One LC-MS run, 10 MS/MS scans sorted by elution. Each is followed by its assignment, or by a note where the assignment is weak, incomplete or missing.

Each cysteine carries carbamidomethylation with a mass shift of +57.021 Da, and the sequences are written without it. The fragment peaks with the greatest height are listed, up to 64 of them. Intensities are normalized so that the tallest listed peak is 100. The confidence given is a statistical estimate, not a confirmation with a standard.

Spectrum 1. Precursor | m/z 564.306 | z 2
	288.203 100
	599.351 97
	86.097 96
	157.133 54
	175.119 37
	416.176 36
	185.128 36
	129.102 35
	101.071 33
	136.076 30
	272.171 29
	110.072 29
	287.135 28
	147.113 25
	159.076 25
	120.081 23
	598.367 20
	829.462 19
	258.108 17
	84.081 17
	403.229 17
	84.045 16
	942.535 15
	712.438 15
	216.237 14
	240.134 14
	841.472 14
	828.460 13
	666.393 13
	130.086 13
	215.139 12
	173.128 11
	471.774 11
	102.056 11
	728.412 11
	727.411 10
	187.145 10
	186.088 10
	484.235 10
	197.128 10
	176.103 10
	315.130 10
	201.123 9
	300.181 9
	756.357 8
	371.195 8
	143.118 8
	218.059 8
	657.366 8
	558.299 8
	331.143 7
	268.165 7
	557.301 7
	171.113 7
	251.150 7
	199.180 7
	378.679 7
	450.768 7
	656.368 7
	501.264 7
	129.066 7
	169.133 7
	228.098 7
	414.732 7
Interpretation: TGQEIPVN(deam)LR
P(correct): 0.99
Explained intensity: 45% | Bond coverage: 7 of 9 | Source protein: Cytosolic non-specific dipeptidase (Cndp2, Q9D1A2) | Species: Mus musculus | Precursor neutral mass: 1126.597 Da | Residues the ladder does not order: T1-G2, P6-V7
Labelled peaks:
175.119,y1
288.203,y2
403.229,y3
599.351,y5
300.181,y5^2
712.438,y6
841.472,y7
159.076,b2
287.135,b3
416.176,b4
315.130,GQE internal
371.195,QEI internal
84.045,immonium E-H2O
86.097,immonium L/I
101.071,immonium Q
102.056,immonium E

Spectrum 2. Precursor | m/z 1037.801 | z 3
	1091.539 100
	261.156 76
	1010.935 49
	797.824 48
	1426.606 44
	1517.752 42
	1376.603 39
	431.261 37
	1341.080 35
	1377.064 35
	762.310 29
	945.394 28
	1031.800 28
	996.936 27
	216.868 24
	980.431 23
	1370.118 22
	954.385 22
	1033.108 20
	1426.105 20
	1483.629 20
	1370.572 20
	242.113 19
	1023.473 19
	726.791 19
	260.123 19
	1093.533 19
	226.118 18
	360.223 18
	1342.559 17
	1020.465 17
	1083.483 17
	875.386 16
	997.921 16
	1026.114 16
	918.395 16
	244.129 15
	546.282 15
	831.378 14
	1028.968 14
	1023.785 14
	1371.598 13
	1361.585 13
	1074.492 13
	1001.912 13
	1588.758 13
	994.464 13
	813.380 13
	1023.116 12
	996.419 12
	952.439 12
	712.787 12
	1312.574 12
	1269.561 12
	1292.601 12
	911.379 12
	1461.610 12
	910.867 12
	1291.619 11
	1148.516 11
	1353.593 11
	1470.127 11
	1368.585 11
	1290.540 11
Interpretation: TASIDSNQEPYAHAAPESIPATFEDAVNK with a calcium ion in place of two protons (+37.947 Da) (unlocalised)
P(correct): 0.90
Source protein: NAD-dependent malic enzyme, mitochondrial (Me2, Q99KE1) | Species: Mus musculus | Precursor neutral mass: 3110.381 Da
Labelled peaks:
261.156,y2
360.223,y3
431.261,y4
546.282,y5
1091.539,y10
1517.752,y14
1588.758,y15
1312.574,y24^2
1370.118,y25^2
1470.127,y27^2
980.431,y27^3
260.123,b3
726.791,b13^2
762.310,b14^2
797.824,b15^2
910.867,b17^2
954.385,b18^2
1010.935,b19^2
1341.080,b25^2
1376.603,b26^2
1426.105,b27^2
244.129,y2-NH3
1074.492,y10-NH3
1361.585,y25-NH3^2
242.113,b3-H2O
945.394,b18-H2O^2
1001.912,b19-H2O^2
1031.800,prec-H2O^3
1426.606,b27^2+i

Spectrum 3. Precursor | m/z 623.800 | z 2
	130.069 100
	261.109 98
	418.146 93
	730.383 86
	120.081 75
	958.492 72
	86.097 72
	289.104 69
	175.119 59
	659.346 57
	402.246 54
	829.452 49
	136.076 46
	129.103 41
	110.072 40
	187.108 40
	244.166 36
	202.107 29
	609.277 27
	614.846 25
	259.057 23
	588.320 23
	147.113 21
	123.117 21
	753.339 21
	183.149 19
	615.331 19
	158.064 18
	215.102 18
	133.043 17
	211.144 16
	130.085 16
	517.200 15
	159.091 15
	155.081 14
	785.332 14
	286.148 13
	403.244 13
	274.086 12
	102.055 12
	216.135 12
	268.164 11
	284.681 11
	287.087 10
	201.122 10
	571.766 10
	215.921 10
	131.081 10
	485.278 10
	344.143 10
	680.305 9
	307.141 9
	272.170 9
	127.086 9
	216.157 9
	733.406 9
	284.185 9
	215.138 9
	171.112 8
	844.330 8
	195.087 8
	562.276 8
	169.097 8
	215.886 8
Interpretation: (+26)-MMEVAAADVQR
P(correct): 0.85
Explained intensity: 49% | Bond coverage: 7 of 10 | Source protein: Cytosolic non-specific dipeptidase (Cndp2, Q9D1A2) | Species: Mus musculus | Precursor neutral mass: 1245.585 Da | Residues the ladder does not order: A6-D8, V9-Q10
Labelled peaks:
175.119,y1
402.246,y3
659.346,y6
730.383,y7
829.452,y8
958.492,y9
158.064,b1
289.104,b2
418.146,b3
286.148,y2-NH3
130.069,a1
261.109,a2
171.112,VA internal
187.108,DV-CO internal
215.102,DV internal
102.055,immonium E

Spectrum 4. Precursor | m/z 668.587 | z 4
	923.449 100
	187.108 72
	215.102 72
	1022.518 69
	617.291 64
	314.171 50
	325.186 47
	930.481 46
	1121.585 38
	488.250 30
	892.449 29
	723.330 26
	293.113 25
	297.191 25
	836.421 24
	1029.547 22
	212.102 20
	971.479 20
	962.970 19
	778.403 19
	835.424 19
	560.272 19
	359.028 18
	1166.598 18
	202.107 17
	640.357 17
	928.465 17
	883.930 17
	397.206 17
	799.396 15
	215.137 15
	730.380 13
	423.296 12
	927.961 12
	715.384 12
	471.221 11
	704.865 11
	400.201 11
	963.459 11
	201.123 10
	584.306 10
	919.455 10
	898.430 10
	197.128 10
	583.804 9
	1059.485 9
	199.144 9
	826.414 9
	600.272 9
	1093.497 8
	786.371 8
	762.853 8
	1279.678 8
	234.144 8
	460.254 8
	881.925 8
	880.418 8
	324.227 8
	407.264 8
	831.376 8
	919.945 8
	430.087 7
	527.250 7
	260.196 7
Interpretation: (+26)-QGLYELSANNFELHVSQGNHFIK
P(correct): 0.90
Explained intensity: 53% | Bond coverage: 17 of 22 | Source protein: Thioredoxin domain-containing protein 5 (Txndc5, Q91W90) | Species: Mus musculus | Precursor neutral mass: 2670.319 Da | Residues the ladder does not order: Q1-G2, S16-Q17, G18-H20, I22-K23
Labelled peaks:
260.196,y2
407.264,y3
715.384,y6
930.481,y8
1029.547,y9
1166.598,y10
583.804,y10^2
1279.678,y11
640.357,y11^2
704.865,y12^2
778.403,y13^2
835.424,y14^2
892.449,y15^2
927.961,y16^2
971.479,y17^2
212.102,b2
325.186,b3
488.250,b4
617.291,b5
730.380,b6
826.414,y7-NH3
883.930,y15-NH3^2
919.455,y16-NH3^2
962.970,y17-NH3^2
471.221,b4-NH3
600.272,b5-NH3
799.396,b7-H2O
297.191,a3
460.254,a4
187.108,VS internal
201.123,LS internal
293.113,YE internal
584.306,y10^2+i
928.465,y16^2+i

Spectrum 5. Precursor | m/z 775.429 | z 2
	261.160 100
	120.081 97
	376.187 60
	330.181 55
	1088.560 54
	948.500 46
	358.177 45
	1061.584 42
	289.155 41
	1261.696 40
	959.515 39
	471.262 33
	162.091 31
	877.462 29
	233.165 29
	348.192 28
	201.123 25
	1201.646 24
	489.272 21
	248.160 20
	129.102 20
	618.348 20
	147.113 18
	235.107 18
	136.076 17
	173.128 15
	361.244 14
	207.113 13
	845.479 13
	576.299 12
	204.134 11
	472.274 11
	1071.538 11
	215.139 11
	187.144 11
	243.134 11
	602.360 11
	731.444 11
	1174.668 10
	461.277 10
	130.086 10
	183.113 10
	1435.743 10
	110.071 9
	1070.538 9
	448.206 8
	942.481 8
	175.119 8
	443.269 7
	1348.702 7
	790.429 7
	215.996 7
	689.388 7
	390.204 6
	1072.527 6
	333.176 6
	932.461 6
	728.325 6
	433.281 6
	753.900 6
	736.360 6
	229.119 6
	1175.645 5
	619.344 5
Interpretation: (+26)-VYSILASTLKDEGK
P(correct): 0.85
Explained intensity: 54% | Bond coverage: 12 of 13 | Source protein: WD repeat-containing protein 1 (Wdr1, O88342) | Species: Mus musculus | Precursor neutral mass: 1548.843 Da | Residues the ladder does not order: V1-Y2
Labelled peaks:
147.113,y1
204.134,y2
333.176,y3
448.206,y4
576.299,y5
689.388,y6
790.429,y7
877.462,y8
948.500,y9
1061.584,y10
1174.668,y11
1261.696,y12
289.155,b2
376.187,b3
489.272,b4
602.360,b5
129.102,y1-H2O
130.086,y1-NH3
358.177,b3-H2O
471.262,b4-H2O
261.160,a2
348.192,a3
461.277,a4
173.128,SI-CO internal
183.113,SI-H2O internal
187.144,TL-CO internal
201.123,SI internal
215.139,TL internal
136.076,immonium Y

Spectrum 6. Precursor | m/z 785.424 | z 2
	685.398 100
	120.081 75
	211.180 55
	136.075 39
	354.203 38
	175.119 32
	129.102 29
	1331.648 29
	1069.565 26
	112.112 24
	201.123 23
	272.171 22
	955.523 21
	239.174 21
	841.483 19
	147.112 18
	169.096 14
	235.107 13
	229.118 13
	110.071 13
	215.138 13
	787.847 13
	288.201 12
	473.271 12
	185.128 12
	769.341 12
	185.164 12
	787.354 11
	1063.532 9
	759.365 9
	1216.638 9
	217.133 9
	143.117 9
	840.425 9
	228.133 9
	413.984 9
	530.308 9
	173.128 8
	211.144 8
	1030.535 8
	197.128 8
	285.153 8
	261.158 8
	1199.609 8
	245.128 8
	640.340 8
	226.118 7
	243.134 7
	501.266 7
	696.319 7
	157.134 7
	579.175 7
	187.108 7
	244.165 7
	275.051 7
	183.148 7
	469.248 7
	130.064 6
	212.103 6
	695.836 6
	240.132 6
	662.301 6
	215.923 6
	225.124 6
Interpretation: (+26)-VLDFNNGVPNSVLR
P(correct): 0.85
Explained intensity: 55% | Bond coverage: 8 of 13 | Source protein: [Pyruvate dehydrogenase [acetyl-transferring]]-phosphatase 2, mitochondrial (Pdp2, Q504M2) | Species: Mus musculus | Precursor neutral mass: 1568.833 Da | Residues the ladder does not order: V1-L2, G7-V8, P9-V12
Labelled peaks:
175.119,y1
288.201,y2
685.398,y6
841.483,y8
955.523,y9
1069.565,y10
1216.638,y11
1331.648,y12
239.174,b2
354.203,b3
501.266,b4
1199.609,y11-NH3
769.341,b7-NH3
211.180,a2
473.271,a4
169.096,SV-H2O internal
187.108,SV internal
197.128,VP internal
201.123,LD-CO internal
212.103,PN internal
229.118,LD internal
120.081,immonium F

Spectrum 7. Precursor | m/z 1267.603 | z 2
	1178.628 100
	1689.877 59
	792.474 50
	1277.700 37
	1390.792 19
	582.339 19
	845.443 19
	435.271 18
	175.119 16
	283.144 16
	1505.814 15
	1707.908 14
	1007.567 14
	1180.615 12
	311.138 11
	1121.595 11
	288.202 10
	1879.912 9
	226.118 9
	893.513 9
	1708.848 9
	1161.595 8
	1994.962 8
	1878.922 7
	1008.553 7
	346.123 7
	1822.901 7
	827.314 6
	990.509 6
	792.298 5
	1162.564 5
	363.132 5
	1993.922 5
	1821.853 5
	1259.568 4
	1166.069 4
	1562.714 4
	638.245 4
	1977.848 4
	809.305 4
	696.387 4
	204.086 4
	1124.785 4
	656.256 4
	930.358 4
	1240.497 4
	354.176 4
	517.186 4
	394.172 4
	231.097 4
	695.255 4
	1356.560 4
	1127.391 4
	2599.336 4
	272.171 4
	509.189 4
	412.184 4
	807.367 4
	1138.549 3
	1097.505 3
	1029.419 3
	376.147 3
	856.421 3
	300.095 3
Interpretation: FYTEDGNW(ox)DLVGNNTPIFFIR
P(correct): 0.90
Explained intensity: 77% | Bond coverage: 16 of 20 | Precursor neutral mass: 2533.191 Da | Residues the ladder does not order: F1-Y2, E4-D5, G6-N7, P16-I17
Labelled peaks:
175.119,y1
288.202,y2
435.271,y3
582.339,y4
792.474,y6
893.513,y7
1007.567,y8
1121.595,y9
1178.628,y10
1277.700,y11
1390.792,y12
1505.814,y13
1707.908,y14
1878.922,y16
311.138,b2
412.184,b3
656.256,b5
827.314,b7
1356.560,b11
1161.595,y10-NH3
1689.877,y14-H2O
845.443,y14-H2O^2
394.172,b3-H2O
638.245,b5-H2O
695.255,b6-H2O
809.305,b7-H2O
1127.391,b9-NH3
1240.497,b10-NH3
283.144,a2
231.097,TE internal
346.123,TED internal
509.189,YTED internal
1879.912,y16+i

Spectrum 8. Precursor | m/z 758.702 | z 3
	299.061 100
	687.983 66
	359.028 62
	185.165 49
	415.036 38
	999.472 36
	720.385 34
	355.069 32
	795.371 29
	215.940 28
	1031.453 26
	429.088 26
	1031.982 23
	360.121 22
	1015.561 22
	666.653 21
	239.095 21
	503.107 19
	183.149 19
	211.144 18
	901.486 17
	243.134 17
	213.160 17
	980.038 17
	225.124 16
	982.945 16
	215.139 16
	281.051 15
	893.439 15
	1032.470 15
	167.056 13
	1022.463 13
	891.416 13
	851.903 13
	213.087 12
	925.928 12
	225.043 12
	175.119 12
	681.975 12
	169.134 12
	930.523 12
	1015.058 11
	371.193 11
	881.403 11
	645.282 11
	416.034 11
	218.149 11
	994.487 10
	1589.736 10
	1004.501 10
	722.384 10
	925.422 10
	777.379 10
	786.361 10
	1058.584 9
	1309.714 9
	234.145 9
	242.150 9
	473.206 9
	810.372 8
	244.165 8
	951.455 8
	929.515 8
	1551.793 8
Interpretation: LVPDM(ox)IPEVVSEQVSSYLSK plus a calcium ion in place of two protons (+37.947 Da), site not determined
P(correct): 0.25
Precursor neutral mass: 2273.084 Da
Labelled peaks:
234.145,y2
1589.736,y14
795.371,y14^2
925.422,y16^2
982.945,y17^2
687.983,y18^3
213.160,b2
786.361,y14-H2O^2
1022.463,y18-H2O^2
185.165,a2
925.928,y16^2+i

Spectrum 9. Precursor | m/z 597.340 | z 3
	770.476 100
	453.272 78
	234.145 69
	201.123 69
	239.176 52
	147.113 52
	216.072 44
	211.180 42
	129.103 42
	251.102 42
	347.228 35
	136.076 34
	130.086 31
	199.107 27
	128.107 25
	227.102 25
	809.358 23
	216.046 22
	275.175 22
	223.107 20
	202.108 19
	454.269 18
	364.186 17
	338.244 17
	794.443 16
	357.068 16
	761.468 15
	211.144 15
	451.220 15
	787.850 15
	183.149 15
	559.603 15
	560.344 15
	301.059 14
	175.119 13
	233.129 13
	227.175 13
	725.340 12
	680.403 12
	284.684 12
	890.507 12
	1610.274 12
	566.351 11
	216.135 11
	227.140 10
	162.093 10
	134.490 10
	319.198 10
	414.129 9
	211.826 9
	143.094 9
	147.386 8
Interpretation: (+26)-VLVDINNPEPLIQTAK
P(correct): 0.90
Explained intensity: 43% | Bond coverage: 10 of 15 | Source protein: T-complex protein 1 subunit epsilon (Cct5, P80316) | Species: Mus musculus | Precursor neutral mass: 1788.998 Da | Residues the ladder does not order: V1-L2, P8-E9, P10-L11, I12-Q13, T14-A15
Labelled peaks:
147.113,y1
319.198,y3
560.344,y5
770.476,y7
239.176,b2
338.244,b3
453.272,b4
566.351,b5
680.403,b6
794.443,b7
129.103,y1-H2O
130.086,y1-NH3
201.123,y2-NH3
211.180,a2

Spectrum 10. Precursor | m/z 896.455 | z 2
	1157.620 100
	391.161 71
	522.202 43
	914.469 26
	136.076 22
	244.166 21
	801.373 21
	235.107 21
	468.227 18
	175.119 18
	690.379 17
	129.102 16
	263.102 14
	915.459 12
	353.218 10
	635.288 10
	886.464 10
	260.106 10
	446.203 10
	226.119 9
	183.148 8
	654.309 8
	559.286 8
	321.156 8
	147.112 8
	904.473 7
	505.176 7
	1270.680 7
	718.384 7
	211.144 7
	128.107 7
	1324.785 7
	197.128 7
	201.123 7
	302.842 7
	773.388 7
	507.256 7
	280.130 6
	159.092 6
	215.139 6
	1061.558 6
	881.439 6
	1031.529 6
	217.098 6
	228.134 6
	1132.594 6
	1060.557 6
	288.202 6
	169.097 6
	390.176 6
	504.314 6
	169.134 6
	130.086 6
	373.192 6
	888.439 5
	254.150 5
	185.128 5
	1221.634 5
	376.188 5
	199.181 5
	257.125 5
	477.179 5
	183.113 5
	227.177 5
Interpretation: N(deam)FQMIPGVVDGEFLPK
P(correct): 0.98
Explained intensity: 57% | Bond coverage: 10 of 15 | Source protein: Carboxylic ester hydrolase (Ces2g, E9PV38) | Species: Mus musculus | Precursor neutral mass: 1790.895 Da | Residues the ladder does not order: N1-F2, G7-V8, V9-D10, G11-E12, F13-L14
Labelled peaks:
147.112,y1
244.166,y2
504.314,y4
690.379,y6
904.473,y8
1060.557,y10
1157.620,y11
1270.680,y12
263.102,b2
391.161,b3
522.202,b4
635.288,b5
888.439,b8
129.102,y1-H2O
130.086,y1-NH3
886.464,y8-H2O
505.176,b4-NH3
235.107,a2
183.148,IP-CO internal
211.144,IP internal
254.150,PGV internal
260.106,QM internal
353.218,PGVV internal
373.192,QMI internal
1061.558,y10+i

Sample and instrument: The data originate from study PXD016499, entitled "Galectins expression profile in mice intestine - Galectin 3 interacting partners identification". Organism: Mus musculus. Conditions of this sample: strain: C57BL/6; material: jejunum enterocytes. Enzyme: trypsin. Peptides were fragmented with HCD.